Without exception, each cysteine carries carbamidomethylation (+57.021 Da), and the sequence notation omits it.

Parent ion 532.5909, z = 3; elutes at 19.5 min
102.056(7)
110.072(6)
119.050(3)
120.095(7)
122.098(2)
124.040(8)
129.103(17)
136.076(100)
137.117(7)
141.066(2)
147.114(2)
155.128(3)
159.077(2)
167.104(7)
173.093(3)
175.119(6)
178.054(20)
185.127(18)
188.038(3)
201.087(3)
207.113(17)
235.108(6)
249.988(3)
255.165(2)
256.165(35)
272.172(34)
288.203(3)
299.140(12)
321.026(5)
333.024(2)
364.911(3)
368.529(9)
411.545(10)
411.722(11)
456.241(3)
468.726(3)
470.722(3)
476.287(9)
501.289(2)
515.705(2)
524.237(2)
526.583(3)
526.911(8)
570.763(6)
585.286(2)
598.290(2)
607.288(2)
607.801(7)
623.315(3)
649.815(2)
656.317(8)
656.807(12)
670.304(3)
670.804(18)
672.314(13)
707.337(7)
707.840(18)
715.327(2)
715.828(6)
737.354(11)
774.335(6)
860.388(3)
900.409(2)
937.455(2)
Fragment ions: 102.056 E immonium | 136.076 Y immonium | 173.093 int(AE-CO) | 185.127 y1 | 201.087 int(AE) | 207.113 a2 | 235.108 b2 | 256.165 y2 | 411.545 y10 3+ | 411.722 y7 2+ | 456.241 y4 | 470.722 b7 2+ | 526.583 precursor-H2O 3+ | 526.911 precursor-NH3 3+ | 570.763 b9 2+ | 585.286 y5 | 607.801 y10-H2O 2+ | 656.317 y6 | 670.804 b11 2+ | 707.840 y12-H2O 2+ | 774.335 b6 | 937.455 y8
Peptide matches: {"YAEER[Label:13C(6)15N(4)]DR[Label:13C(6)15N(4)]AEAEAR[Label:13C(6)15N(4)]": "99%"}
Mods: a heavy SILAC label on R5, a heavy SILAC label on R7 and a heavy SILAC label on R13; Monoisotopic mass: 1594.7478 Da; Share of listed intensity explained: 53%; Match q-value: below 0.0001; Residues whose order the peaks leave open: Y1-A2, E4-R5, A10-E11

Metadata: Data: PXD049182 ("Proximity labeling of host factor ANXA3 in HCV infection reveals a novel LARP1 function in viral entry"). Conditions of this sample: organism: Homo sapiens; hepatitis C virus; strain: Huh7.5; material: cell lysate streptavidin pull-down; extract: biotinylated proteins, streptavidin enrichment, in-gel trypsin digest. Cleaved with trypsin. The instrument was Q Exactive, and the fragmentation method was HCD.